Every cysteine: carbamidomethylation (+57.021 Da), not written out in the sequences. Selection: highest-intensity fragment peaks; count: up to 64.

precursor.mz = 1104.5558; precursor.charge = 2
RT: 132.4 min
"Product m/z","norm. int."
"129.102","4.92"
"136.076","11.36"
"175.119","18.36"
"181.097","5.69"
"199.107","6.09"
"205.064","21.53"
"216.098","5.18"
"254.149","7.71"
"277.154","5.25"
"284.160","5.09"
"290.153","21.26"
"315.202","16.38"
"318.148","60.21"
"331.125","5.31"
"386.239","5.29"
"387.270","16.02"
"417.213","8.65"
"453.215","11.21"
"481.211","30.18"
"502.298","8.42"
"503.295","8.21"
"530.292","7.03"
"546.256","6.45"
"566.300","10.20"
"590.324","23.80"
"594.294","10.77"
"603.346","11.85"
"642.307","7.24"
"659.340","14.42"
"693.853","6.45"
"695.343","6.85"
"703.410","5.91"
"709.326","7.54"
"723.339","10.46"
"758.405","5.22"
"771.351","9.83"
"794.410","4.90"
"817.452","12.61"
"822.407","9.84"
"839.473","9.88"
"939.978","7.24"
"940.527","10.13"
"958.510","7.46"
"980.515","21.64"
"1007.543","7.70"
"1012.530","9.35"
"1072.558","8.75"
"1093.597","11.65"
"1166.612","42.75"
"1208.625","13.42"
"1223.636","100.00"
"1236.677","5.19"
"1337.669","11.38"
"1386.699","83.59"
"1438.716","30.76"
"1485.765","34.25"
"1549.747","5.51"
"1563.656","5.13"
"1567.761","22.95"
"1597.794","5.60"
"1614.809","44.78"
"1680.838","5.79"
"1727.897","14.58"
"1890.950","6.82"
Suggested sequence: M[Oxidation]GLYIEVYGPETHVTDIVR [confident, 99%]
Calculated monoisotopic mass: 2207.0933 Da | Mass error: +1.7 ppm | Neutral mass: 2207.097 Da | Residues the ladder does not order: M1-G2, P10-E11, H13-V14, I17-V18
Ion assignments: y1 +R = 175.12, y3 +IV = 387.27, y4 +D = 502.30, y5 +T = 603.35, y7 +HV = 839.47, y8 +T = 940.53, y10 +PE = 1166.61, y11 +G = 1223.64, y12 +Y = 1386.70, y12^2 = 693.85, y13 +V = 1485.77, y14 +E = 1614.81, y15 +I = 1727.90, y16 +Y = 1890.95, b2 +M[Oxidation]G = 205.06, b3 +L = 318.15, b4 +Y = 481.21, b5 +I = 594.29, b6 +E = 723.34, b7 +V = 822.41, y14-NH3 = 1597.79, b3-CH4SO = 254.15, b4-CH4SO = 417.21, b5-CH4SO = 530.29, b6-CH4SO = 659.34, b7-CH4SO = 758.41, a3 = 290.15, a4 = 453.22, a5 = 566.30, a6 = 695.34, a7 = 794.41, precursor-CH4SO^2 = 1072.56, int. LY = 277.15, immonium Y = 136.08

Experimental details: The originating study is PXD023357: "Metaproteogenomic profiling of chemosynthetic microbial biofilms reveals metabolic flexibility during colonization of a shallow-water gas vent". enzyme=trypsin.